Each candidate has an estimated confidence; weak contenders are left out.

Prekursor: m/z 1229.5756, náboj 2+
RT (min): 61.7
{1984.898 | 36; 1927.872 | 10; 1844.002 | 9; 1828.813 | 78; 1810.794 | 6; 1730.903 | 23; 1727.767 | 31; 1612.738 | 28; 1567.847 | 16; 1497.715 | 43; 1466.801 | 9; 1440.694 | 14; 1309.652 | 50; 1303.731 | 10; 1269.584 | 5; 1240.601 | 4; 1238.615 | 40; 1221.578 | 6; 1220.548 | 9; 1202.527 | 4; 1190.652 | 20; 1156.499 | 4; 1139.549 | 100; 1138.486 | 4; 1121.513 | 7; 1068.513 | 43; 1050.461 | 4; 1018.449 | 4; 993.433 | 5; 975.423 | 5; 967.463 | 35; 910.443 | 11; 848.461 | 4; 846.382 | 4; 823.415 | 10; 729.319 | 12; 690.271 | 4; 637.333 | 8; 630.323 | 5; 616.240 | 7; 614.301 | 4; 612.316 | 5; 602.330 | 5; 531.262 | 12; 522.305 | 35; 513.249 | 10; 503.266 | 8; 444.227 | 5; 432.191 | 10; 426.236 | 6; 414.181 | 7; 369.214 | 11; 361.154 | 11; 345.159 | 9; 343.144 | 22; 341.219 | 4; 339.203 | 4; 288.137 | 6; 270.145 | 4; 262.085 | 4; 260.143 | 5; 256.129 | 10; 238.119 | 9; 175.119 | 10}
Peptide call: VSC(pam)LGVTDDGMAVATGSWDSFLR (70%); or anything else (30%)
Measured neutral mass: 2457.137 Da
Fragment ions:
{1984.898 | 36 "y19"; 1927.872 | 10 "y18"; 1844.002 | 9 "n/a"; 1828.813 | 78 "y17"; 1810.794 | 6 "y17-H2O"; 1730.903 | 23 "n/a"; 1727.767 | 31 "y16"; 1612.738 | 28 "y15"; 1567.847 | 16 "n/a"; 1497.715 | 43 "y14"; 1466.801 | 9 "n/a"; 1440.694 | 14 "y13"; 1309.652 | 50 "y12"; 1303.731 | 10 "n/a"; 1269.584 | 5 "n/a"; 1240.601 | 4 "n/a"; 1238.615 | 40 "y11"; 1221.578 | 6 "y11-NH3"; 1220.548 | 9 "n/a"; 1202.527 | 4 "b12-H2O"; 1190.652 | 20 "n/a"; 1156.499 | 4 "n/a"; 1139.549 | 100 "y10"; 1138.486 | 4 "n/a"; 1121.513 | 7 "n/a"; 1068.513 | 43 "y9"; 1050.461 | 4 "n/a"; 1018.449 | 4 "b10"; 993.433 | 5 "n/a"; 975.423 | 5 "n/a"; 967.463 | 35 "y8"; 910.443 | 11 "y7"; 848.461 | 4 "n/a"; 846.382 | 4 "n/a"; 823.415 | 10 "y6"; 729.319 | 12 "n/a"; 690.271 | 4 "n/a"; 637.333 | 8 "y5"; 630.323 | 5 "b6"; 616.240 | 7 "n/a"; 614.301 | 4 "n/a"; 612.316 | 5 "b6-H2O"; 602.330 | 5 "a6"; 531.262 | 12 "b5"; 522.305 | 35 "y4"; 513.249 | 10 "b5-H2O"; 503.266 | 8 "a5"; 444.227 | 5 "internal-C(pam)LGV"; 432.191 | 10 "internal-SC(pam)LG"; 426.236 | 6 "n/a"; 414.181 | 7 "n/a"; 369.214 | 11 "n/a"; 361.154 | 11 "b3"; 345.159 | 9 "internal-C(pam)LG"; 343.144 | 22 "b3-H2O"; 341.219 | 4 "n/a"; 339.203 | 4 "n/a"; 288.137 | 6 "internal-C(pam)L"; 270.145 | 4 "n/a"; 262.085 | 4 "internal-SC(pam)"; 260.143 | 5 "internal-C(pam)L-CO"; 256.129 | 10 "n/a"; 238.119 | 9 "n/a"; 175.119 | 10 "y1"}

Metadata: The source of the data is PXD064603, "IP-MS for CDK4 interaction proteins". The specimen is from Homo sapiens. Sample conditions: strain: HEK-293T; material: cells; genotype: Flag empty vector; treatment: anti-Flag immunoprecipitation; time: 48 h after transfection; extract: Flag M2-agarose pull-down, SDS-PAGE. Enzymatic digestion was performed using trypsin. MS2 spectra: HCD, acquired on Orbitrap Fusion Lumos.